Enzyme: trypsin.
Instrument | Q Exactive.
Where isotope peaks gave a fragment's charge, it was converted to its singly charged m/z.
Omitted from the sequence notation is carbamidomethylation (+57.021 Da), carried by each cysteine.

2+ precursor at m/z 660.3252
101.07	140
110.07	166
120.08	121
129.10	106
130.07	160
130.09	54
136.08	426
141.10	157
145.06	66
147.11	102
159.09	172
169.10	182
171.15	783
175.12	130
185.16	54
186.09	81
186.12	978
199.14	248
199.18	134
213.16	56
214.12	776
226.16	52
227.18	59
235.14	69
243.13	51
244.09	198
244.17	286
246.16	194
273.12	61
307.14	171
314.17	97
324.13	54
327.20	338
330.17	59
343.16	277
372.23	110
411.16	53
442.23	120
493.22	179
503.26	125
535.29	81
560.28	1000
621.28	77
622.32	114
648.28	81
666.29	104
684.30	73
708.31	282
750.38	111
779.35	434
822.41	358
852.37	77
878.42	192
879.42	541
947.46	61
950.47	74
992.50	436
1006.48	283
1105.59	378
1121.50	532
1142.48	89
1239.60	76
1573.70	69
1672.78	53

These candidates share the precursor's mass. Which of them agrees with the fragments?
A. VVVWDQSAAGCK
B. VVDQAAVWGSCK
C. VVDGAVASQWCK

Option C.

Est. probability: 0.99
Annotation:
mz,ion
101.07,Q immonium
129.10,y1-H2O
130.09,y1-NH3
147.11,y1
159.09,W immonium
171.15,a2
199.14,b2
244.09,int DGA
307.14,y2
314.17,b3
343.16,int VDGA
442.23,b5
493.22,y3
621.28,y4
708.31,y5
779.35,y6
878.42,y7
1006.48,y9
1121.50,y10